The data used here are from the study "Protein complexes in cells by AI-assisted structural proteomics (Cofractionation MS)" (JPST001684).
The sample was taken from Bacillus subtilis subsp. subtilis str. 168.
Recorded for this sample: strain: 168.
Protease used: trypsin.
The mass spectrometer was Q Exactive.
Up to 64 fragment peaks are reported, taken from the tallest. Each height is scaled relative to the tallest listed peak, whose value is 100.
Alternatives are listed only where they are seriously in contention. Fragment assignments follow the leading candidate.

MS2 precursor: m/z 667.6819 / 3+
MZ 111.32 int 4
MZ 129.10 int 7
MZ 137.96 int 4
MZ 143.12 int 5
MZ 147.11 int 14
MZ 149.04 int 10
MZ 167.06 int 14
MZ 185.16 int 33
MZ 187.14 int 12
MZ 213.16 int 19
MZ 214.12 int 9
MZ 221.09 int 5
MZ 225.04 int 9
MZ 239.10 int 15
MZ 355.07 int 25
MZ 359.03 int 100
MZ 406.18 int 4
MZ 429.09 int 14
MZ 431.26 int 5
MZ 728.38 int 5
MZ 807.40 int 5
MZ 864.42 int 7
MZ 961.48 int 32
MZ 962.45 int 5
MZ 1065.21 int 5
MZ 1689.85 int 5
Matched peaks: 185.16 -> a2, 961.48 -> y11, 213.16 -> b2, 147.11 -> y1, 129.10 -> y1-H2O, 864.42 -> y10, 728.38 -> b7, 431.26 -> y5, 807.40 -> y9
Possible identities:
  IVTLEGDVVNPGGSMTGGAVK - probable, 90%
Modifications: none; Elemental formula: C85H145N23O30S; Mass error: -0.5 ppm; Matched intensity: 34%; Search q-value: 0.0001; Protein match: Chromosome partition protein Smc (smc, P51834); Location: 646-666; Species: Bacillus subtilis; Order not fixed by the main ion series: I1-V2, T3-D7, V8-N10, G13-T16, G17-V20